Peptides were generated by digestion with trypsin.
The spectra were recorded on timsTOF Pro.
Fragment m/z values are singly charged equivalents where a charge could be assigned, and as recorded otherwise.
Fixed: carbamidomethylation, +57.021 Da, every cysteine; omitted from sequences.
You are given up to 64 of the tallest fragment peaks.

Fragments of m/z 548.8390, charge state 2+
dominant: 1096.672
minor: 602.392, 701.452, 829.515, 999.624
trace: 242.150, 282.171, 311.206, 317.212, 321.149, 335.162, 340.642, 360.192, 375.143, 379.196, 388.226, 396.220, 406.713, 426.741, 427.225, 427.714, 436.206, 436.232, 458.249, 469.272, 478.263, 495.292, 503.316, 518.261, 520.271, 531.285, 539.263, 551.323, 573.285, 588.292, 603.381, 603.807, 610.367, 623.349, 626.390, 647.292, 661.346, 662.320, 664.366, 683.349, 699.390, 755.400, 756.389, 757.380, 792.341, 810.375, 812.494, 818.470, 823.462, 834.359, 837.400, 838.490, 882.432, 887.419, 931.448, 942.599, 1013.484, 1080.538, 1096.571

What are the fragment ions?
379.196 = b4-NH3, 396.220 = b4, 478.263 = b5-NH3, 495.292 = b5, 503.316 = y5, 602.392 = y6, 664.366 = b7-NH3, 701.452 = y7, 812.494 = y8-NH3, 829.515 = y8, 942.599 = y9, 999.624 = y10, 1096.672 = precursor

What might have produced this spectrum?
PGIQVVSVGIK 99%

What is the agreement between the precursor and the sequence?
The error is -1.6 ppm relative to the theoretical m/z of 548.8399.

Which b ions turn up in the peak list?
b4 and b5.

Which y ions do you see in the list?
y5, y6, y7, y8, y9 and y10.

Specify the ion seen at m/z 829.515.
m/z 829.515 corresponds to y8, i.e. the last 8 residues (QVVSVGIK), charge 1+.